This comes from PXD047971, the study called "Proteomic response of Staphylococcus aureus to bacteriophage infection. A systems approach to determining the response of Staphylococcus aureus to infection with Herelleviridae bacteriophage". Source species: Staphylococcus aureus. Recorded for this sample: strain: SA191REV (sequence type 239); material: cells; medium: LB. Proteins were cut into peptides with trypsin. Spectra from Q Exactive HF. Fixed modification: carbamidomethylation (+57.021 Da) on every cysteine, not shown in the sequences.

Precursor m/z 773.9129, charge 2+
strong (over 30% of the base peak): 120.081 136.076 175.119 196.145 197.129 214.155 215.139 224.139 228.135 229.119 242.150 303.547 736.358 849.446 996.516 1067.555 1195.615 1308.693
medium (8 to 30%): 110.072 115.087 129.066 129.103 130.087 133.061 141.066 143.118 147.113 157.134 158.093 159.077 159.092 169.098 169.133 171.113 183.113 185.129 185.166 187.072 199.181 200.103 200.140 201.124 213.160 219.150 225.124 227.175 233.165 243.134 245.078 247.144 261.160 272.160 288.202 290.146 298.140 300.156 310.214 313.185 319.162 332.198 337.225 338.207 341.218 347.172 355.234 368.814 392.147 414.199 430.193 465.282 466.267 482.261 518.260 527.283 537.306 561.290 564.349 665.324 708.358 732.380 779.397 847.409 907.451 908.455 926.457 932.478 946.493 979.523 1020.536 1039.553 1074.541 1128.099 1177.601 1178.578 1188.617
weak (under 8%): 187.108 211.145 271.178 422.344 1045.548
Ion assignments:
120.081	immonium F
129.103	y1-H2O
130.087	y1-NH3
147.113	y1
159.077	a2
187.072	b2
272.160	a3
300.156	b3
319.162	y3
414.199	b4
430.193	y4-H2O
527.283	b5
561.290	y5
708.358	y6
779.397	y7
907.451	y8
1020.536	y9
Possible sequences:
1. N(+0.98)AINLLQAFLEGDK	98%
PTMs: deamidation on N1
Chemical formula: C69H111N17O23
Precursor error: +4.8 ppm
Order taken from the database: N1-A2, L10-E11, G12-D13